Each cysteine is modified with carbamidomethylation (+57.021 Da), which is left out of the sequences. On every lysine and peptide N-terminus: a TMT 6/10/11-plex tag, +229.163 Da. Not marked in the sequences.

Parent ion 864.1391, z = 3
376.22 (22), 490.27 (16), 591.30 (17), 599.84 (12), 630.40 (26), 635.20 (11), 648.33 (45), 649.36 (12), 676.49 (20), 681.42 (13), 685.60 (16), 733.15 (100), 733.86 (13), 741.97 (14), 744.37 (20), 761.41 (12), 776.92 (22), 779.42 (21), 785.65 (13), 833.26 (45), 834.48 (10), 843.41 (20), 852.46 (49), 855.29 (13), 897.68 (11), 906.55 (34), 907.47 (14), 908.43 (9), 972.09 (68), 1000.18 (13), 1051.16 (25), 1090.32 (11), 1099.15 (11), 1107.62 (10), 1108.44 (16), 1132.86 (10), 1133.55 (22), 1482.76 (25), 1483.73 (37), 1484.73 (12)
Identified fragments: 376.22 = y(1), 490.27 = y(2), 591.30 = y(3), 648.33 = y(4), 779.42 = y(5), 907.47 = y(6), 1107.62 = y(8), 744.37 = b(5), 599.84 = b(9)^2, 635.20 = b(10)^2, 1483.73 = b(12), 906.55 = b(15)^2, 972.09 = b(16)^2, 1051.16 = b(18)^2, 1108.44 = b(19)^2, 630.40 = y(4)-H2O, 776.92 = b(13)-H2O^2, 833.26 = b(14)-H2O^2, 897.68 = b(15)-H2O^2, 1099.15 = b(19)-H2O^2, 761.41 = y(12)^2 or y(5)-H2O, 649.36 = y(4) isotope, 908.43 = y(6) isotope, 1484.73 = b(12) isotope
Top candidate: LGTDQPLDQ(+0.98)ATISLQMGTNK
Conf.: 60%
Lower-ranked matches: LGTDQPLDQATISLQ(+0.98)MGTNK (confidence 20%)

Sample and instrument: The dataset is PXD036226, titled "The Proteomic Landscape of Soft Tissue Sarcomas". Sample organism: Homo sapiens. Digestion protease: trypsin. MS instrument: Orbitrap Fusion Lumos | fragmentation: CID. Fragments were measured at unit resolution, so match them within 0.5 m/z.